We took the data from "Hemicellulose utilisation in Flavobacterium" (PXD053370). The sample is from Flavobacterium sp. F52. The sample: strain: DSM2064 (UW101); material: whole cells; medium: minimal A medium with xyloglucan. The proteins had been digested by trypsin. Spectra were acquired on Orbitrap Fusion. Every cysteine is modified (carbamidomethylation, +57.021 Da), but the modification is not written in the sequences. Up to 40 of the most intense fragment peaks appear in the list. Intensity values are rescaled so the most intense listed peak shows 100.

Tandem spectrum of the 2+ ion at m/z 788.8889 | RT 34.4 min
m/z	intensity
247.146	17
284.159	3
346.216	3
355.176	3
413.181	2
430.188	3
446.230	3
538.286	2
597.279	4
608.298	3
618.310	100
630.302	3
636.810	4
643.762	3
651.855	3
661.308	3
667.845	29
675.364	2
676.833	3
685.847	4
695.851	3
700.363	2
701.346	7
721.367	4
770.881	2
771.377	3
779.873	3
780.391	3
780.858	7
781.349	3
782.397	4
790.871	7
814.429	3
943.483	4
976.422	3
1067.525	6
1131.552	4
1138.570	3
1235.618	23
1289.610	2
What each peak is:
m/z 538.29: y(4)
m/z 701.35: y(5) +Y
m/z 814.43: y(6) +I
m/z 943.48: y(7) +E
m/z 1131.55: y(9) +ST
m/z 1289.61: y(11) +GT
m/z 446.23: b(5)
m/z 608.30: y(10)-NH3²⁺
m/z 636.81: y(11)-NH3²⁺
m/z 685.85: y(12)-H2O²⁺
m/z 779.87: precursor-H2O²⁺
Peptide call: STVGTSTEIYDYIK 0.75 / STVGTSTEIYDYLK 0.10
Leucine and isoleucine cannot be told apart here.
Observed mass: 1575.763 Da